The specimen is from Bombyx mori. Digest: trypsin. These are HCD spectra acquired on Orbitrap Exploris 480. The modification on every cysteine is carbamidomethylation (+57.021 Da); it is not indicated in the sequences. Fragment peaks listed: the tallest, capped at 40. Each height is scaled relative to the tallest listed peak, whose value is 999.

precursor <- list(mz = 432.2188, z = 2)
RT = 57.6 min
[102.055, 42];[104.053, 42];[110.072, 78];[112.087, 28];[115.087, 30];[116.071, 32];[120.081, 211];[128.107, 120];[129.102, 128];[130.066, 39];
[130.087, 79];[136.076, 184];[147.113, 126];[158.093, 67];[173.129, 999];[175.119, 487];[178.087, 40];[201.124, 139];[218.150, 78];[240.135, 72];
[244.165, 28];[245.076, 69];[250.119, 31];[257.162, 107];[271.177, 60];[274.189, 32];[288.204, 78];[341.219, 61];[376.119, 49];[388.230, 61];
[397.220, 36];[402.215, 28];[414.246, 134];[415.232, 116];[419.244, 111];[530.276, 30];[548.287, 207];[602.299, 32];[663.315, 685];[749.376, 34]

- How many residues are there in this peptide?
  A total of 7 residues.

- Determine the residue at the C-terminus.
  Arginine, i.e. R.

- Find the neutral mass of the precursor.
  Multiplying (m/z − 1.00728) by 2 gives a neutral mass of 862.423 Da.

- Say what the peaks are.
  175.12 is y1 +R | 288.20 is y2 +I | 419.24 is y3 +M | 548.29 is y4 +E | 663.32 is y5 +D | 201.12 is b2 +SL | 158.09 is y1-NH3 | 271.18 is y2-NH3 | 402.22 is y3-NH3 | 530.28 is y4-H2O | 173.13 is a2 | 245.08 is internal DE | 376.12 is internal DEM | 102.06 is immonium E | 104.05 is immonium M | 112.09 is immonium R-NH3

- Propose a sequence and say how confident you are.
  SLDEMIR - 0.99